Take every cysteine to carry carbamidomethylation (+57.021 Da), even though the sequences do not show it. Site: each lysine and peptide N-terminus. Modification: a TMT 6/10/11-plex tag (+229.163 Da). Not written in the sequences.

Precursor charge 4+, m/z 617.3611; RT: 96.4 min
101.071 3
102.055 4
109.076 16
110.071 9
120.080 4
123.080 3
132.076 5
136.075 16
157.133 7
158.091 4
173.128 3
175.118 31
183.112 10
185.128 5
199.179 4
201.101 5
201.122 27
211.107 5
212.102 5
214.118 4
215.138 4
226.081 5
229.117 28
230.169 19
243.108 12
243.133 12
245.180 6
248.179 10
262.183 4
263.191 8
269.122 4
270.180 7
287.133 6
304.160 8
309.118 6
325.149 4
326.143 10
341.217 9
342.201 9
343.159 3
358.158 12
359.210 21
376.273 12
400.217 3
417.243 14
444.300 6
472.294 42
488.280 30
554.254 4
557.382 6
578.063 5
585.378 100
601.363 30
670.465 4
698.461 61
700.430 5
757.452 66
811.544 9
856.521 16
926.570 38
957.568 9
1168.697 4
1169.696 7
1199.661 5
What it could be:
1. EILILDLEVNQTVGVIAIER	very strong
Modifications: only the fixed ones
Molecular formula: C108[13C]4H193N26[15N]O34
Explained intensity: 82%
Backbone bonds with an ion: 17 of 19
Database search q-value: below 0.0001
Protein's organism: Mus musculus
Neutral mass: 2465.415 Da
Order not fixed by the main ion series: L7-E8, N10-Q11
Annotation: imm(Q) at 101.071, imm(E) at 102.055, IA-CO internal at 157.133, y1-NH3 at 158.091, TV-CO internal at 173.128, y1 at 175.118, TV-H2O internal at 183.112, IA internal at 185.128, TV internal at 201.122, VN internal at 214.118, LE-CO internal at 215.138, LD internal at 229.117, tag ion at 230.169, NQ internal at 243.108, LE internal at 243.133, GVI internal at 270.180, y2-NH3 at 287.133, y2 at 304.160, EVN-H2O internal at 325.149, GVIA internal at 341.217, ILD internal at 342.201, EVN internal at 343.159, DLE internal at 358.158, b1 at 359.210, y3-NH3 at 400.217, y3 at 417.243, a2 at 444.300, b2 at 472.294, y4 at 488.280, a3 at 557.382, b3 at 585.378, y5 at 601.363, a4 at 670.465, b4 at 698.461, y6 at 700.430, y7 at 757.452, b5 at 811.544, y8 at 856.521, b6 at 926.570, y9 at 957.568, b8 at 1168.697, y11 at 1199.661

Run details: Organism(s): Mus musculus. Experimental condition: material: CD4+ T cell blasts; extract: streptavidin affinity purification; mixed: p110δ-AviTag vs control pull-down, unstimulated vs TCR-stimulated. Cleaved with trypsin. The mass spectrometer used was Q Exactive Plus, with HCD as the fragmentation method.